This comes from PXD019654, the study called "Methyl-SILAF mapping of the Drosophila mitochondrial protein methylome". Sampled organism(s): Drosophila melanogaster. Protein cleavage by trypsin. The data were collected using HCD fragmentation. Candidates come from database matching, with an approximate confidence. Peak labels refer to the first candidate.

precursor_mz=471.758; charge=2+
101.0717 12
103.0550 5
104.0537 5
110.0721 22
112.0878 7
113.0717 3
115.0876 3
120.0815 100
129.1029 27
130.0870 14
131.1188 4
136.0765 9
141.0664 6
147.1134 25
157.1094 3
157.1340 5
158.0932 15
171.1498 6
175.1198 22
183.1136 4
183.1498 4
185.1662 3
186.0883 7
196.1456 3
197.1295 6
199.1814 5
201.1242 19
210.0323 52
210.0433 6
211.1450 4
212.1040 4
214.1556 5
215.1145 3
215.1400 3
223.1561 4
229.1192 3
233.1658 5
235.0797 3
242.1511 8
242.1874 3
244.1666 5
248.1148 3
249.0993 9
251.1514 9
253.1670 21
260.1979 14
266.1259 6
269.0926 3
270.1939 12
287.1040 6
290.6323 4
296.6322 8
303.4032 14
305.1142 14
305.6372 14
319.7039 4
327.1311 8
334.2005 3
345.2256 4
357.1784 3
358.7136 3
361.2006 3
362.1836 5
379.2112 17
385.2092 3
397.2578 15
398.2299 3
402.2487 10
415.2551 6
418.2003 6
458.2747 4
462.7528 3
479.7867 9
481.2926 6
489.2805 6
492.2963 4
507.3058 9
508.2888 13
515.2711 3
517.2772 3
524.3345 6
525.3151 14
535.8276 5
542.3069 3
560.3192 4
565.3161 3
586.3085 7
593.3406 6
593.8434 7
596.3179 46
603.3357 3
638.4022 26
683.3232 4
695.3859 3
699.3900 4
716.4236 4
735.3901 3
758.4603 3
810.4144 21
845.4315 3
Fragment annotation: 147.1134 (y1+), 260.1979 (y2+), 397.2578 (y3+), 525.3151 (y4+), 638.4022 (y5+), 319.7039 (y5++), 305.1142 (b2+), 418.2003 (b3+), 683.3232 (b5+), 129.1029 (y1-H2O+), 130.0870 (y1-NH3+), 242.1874 (y2-H2O+), 507.3058 (y4-H2O+), 508.2888 (y4-NH3+), 287.1040 (b2-H2O+), 462.7528 (prec-H2O++), 379.2112 (int(LQH)), 492.2963 (int(LQHI)), 101.0717 (immonium Q), 110.0721 (immonium H), 120.0815 (immonium F)
Rank 1: [Formyl]-EFLQHIK - 0.85
PTMs: formylation on the N-terminus
Explained intensity: 38%
Bond coverage: 5 of 6
Protein: ATP synthase subunit alpha, mitochondrial (blw, P35381)
Location: 509-515
Taxon: Drosophila melanogaster
Measured neutral mass: 941.501 Da